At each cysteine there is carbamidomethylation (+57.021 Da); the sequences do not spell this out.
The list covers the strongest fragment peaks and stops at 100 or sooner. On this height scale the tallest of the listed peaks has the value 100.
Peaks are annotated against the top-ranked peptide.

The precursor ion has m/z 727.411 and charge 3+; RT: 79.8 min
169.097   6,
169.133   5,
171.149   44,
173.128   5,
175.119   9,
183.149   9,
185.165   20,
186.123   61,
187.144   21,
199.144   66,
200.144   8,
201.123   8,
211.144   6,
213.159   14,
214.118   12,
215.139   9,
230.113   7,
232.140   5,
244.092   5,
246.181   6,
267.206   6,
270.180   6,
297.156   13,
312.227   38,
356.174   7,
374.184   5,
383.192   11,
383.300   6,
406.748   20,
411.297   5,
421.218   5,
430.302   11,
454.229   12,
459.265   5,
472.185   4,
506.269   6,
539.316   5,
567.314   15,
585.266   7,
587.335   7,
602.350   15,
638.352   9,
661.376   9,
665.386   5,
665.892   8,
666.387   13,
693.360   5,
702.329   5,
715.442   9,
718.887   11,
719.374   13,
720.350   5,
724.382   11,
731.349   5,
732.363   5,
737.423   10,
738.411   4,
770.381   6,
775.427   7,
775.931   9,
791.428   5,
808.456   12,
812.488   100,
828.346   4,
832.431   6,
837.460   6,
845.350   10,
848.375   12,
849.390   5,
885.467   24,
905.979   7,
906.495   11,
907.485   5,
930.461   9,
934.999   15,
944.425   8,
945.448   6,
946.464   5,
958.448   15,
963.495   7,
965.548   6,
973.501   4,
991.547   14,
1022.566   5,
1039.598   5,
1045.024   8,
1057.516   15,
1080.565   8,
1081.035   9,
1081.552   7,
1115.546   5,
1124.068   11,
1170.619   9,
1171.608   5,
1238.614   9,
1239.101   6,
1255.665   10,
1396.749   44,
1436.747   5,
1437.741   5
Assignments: 246.181 is y2 +VK, 430.302 is y4 +AL, 602.350 is y6 +GD, 715.442 is y7 +L, 812.488 is y8 +P, 406.748 is y8++, 1396.749 is y13, 791.428 is y15++ +GK, 885.467 is y17++ +GM, 934.999 is y18++ +V, 991.547 is y19++ +L, 199.144 is b2 +VV, 312.227 is b3 +L, 411.297 is b4 +V, 1255.665 is b12, 1238.614 is b12-NH3, 171.149 is a2, 383.300 is a4, 244.092 is internal GDA, 270.180 is internal LVG, 374.184 is internal GMGK, 383.192 is internal PLGD, 454.229 is internal PLGDA, 472.185 is internal PEMN, 567.314 is internal PLGDAL, 585.266 is internal PEMNI
Peptide: VVLVGMGKPEMNIPLGDALVK 0.99
Intensity explained: 44%; Cleavages seen: 11 of 20; Precursor neutral mass: 2179.211 Da; Stretches of unproven order: G5-M6, G7-K8, P9-N12, G16-D17, A18-L19, V20-K21

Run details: The sample was prepared from Nasonia vitripennis. Peptides were produced with trypsin as the protease. Measurements were performed with Q Exactive HF as the instrument.